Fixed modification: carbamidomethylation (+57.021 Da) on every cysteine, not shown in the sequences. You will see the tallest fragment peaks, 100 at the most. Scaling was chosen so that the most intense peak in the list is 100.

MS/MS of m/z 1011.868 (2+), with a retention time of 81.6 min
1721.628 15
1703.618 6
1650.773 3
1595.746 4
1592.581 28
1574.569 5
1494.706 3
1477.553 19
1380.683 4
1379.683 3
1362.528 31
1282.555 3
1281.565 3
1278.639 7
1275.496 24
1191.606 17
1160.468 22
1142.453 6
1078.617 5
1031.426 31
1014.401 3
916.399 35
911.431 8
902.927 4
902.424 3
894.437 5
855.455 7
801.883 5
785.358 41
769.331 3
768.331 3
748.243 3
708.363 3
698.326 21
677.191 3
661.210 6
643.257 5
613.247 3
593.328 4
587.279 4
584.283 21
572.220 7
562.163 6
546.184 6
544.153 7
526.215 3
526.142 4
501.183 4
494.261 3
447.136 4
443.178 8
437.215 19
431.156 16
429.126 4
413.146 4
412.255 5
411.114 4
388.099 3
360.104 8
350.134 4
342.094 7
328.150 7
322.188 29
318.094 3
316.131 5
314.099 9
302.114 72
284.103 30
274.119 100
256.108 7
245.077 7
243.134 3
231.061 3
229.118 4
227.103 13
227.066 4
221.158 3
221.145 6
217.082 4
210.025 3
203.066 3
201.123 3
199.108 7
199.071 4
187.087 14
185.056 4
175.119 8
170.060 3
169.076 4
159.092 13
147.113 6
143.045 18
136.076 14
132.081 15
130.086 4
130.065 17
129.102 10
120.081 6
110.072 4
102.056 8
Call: DWEDDSDEDMSNFDRF
Probability: 0.99
Could also be: n/a
Backbone bonds with an ion: 13 of 15
Neutral mass: 2021.721 Da
Fragment matches: 102.056 [imm. E]; 120.081 [imm. F]; 159.092 [imm. W]; 185.056 [int. DS-H2O]; 203.066 [int. DS]; 217.082 [int. ED-CO]; 227.066 [int. ED-H2O]; 231.061 [int. DD]; 245.077 [int. ED]; 274.119 [a2]; 284.103 [b2-H2O]; 302.114 [b2]; 316.131 [int. WE]; 318.094 [int. DDS]; 322.188 [y2]; 342.094 [int. EDD-H2O]; 360.104 [int. EDD]; 413.146 [b3-H2O]; 431.156 [b3]; 437.215 [y3]; 447.136 [int. EDDS]; 546.184 [b4]; 572.220 [y9-NH3 2+]; 584.283 [y4]; 661.210 [b5]; 698.326 [y5]; 748.243 [b6]; 768.331 [y6-NH3]; 769.331 [y6-NH3 isotope]; 785.358 [y6]; 916.399 [y7]; 1014.401 [y8-NH3]; 1031.426 [y8]; 1142.453 [y9-H2O]; 1160.468 [y9]; 1275.496 [y10]; 1362.528 [y11]; 1477.553 [y12]; 1574.569 [y13-H2O]; 1592.581 [y13]; 1703.618 [y14-H2O]; 1721.628 [y14]

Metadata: The sample analysed here came from Homo sapiens. Conditions of this sample: material: bladder tissue; method: LC-MS/MS, Q Exactive HF. Fragmentation | HCD.